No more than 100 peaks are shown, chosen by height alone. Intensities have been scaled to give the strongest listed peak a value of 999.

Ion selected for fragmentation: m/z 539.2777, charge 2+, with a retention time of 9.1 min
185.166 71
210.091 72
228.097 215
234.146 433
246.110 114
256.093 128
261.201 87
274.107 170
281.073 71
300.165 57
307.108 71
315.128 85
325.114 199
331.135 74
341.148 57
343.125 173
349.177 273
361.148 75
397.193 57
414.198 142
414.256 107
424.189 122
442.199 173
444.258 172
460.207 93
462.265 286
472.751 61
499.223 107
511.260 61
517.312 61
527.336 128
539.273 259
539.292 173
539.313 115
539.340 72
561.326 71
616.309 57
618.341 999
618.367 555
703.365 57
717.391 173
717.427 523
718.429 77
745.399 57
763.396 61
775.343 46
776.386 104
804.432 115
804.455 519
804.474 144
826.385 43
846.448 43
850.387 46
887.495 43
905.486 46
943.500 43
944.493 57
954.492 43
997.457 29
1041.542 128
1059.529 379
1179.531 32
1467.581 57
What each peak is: 618.341 (y6+), 717.427 (y7+), 804.455 (y8+), 234.146 (y2+), 462.265 (y4+), 349.177 (y3+), 343.125 (b4-H2O+), 442.199 (b5-H2O+), 274.107 (b3+), 256.093 (b3-H2O+), 246.110 (a3+), 499.223 (b6-H2O+), 460.207 (b5+), 718.429 (y7+ M+1), 561.326 (y5+), 472.751 (y10-H2O++), 616.309 (b7+), 944.493 (y10-H2O+), 905.486 (y9+), 887.495 (y9-H2O+), 826.385 (b9-H2O+)
Ranking: {"DGTSVGVIDSK": 0.99}
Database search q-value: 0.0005

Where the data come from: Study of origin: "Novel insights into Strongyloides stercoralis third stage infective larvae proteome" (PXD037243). The sample was obtained from Strongyloides stercoralis. Sample conditions: material: infective third-stage larvae (iL3); time: 3 days agar plate culture; extract: RapiGest SF in TEAB lysate, tryptic digest. The proteins underwent trypsin digestion. MS used: TripleTOF 5600.